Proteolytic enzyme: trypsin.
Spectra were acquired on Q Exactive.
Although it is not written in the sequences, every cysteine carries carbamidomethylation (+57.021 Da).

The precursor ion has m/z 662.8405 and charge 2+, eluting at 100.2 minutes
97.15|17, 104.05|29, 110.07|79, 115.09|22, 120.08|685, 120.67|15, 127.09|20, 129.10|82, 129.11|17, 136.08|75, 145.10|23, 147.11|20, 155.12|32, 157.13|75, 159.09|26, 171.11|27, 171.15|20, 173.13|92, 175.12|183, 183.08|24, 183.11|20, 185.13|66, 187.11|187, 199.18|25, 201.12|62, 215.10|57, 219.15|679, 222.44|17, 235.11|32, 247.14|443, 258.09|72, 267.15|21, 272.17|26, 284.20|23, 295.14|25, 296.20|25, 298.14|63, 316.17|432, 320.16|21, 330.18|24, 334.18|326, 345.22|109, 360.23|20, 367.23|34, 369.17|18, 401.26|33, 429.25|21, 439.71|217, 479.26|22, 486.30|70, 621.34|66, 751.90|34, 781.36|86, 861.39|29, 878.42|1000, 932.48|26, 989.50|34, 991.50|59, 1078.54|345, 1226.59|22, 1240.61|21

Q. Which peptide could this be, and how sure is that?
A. VFSLPCFEGLR
Estimated confidence: 99%

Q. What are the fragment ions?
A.
ion	m/z
immonium F	120.08
immonium R	129.11
int(GL)	171.11
int(SL-CO)	173.13
y1	175.12
int(SL-H2O)	183.11
int(SL)	201.12
a2	219.15
int(FS)	235.11
b2	247.14
int(PC)	258.09
b3-H2O	316.17
b3	334.18
y3	345.22
b4-H2O	429.25
y7++	439.71
y5	621.34
y6	781.36
y7-NH3	861.39
y7	878.42
y8	991.50
y9	1078.54

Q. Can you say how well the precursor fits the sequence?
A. The theoretical m/z is 662.8395, which gives an error of +1.4 ppm.

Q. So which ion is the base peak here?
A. The identity of the m/z 878.42 peak is y7: the last 7 residues (PCFEGLR), charge 1+.

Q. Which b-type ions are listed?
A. b2 and b3.